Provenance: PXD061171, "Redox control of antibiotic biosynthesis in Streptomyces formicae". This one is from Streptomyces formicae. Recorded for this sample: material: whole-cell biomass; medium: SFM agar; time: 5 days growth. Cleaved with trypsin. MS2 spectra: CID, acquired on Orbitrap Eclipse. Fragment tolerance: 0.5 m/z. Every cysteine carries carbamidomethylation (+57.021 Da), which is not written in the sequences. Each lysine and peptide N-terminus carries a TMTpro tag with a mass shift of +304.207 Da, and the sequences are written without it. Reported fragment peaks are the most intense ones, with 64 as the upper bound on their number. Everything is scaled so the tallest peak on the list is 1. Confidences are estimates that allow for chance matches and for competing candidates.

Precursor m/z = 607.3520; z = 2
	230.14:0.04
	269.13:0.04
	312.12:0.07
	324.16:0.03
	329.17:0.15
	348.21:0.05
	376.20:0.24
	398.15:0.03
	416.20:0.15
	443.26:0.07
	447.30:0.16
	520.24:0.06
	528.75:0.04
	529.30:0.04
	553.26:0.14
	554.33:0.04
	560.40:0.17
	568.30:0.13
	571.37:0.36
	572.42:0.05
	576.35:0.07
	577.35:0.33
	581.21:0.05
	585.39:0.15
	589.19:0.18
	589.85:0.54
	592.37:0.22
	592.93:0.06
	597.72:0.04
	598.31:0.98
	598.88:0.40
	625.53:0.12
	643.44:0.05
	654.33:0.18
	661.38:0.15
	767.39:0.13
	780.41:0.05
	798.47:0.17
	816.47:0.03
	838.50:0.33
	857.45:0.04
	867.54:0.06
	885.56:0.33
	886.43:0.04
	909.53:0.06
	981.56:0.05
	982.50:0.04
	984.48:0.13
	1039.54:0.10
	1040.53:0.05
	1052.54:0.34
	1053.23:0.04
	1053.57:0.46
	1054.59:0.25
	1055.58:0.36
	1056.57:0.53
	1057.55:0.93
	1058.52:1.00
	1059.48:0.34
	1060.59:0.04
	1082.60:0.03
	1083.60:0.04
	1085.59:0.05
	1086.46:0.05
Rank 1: AALTHSPGR (prob. 0.99)
Mods: only the fixed ones | Monoisotopic mass: 1212.6900 Da | Intensity explained: 33% | Cleavages seen: 7 of 8 | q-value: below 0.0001
Ions assigned:
m/z 329.17: y3 +PGR
m/z 416.20: y4 +S
m/z 553.26: y5 +H
m/z 654.33: y6 +T
m/z 767.39: y7 +L
m/z 838.50: y8 +A
m/z 376.20: b1 +A
m/z 447.30: b2 +A
m/z 560.40: b3 +L
m/z 661.38: b4 +T
m/z 798.47: b5 +H
m/z 885.56: b6 +S
m/z 1039.54: b8 +PG
m/z 312.12: y3-NH3
m/z 398.15: y4-H2O
m/z 643.44: b4-H2O
m/z 780.41: b5-H2O
m/z 867.54: b6-H2O
m/z 348.21: a1
m/z 598.31: precursor-H2O++
m/z 554.33: y5 isotope
m/z 886.43: b6 isotope
m/z 1040.53: b8 isotope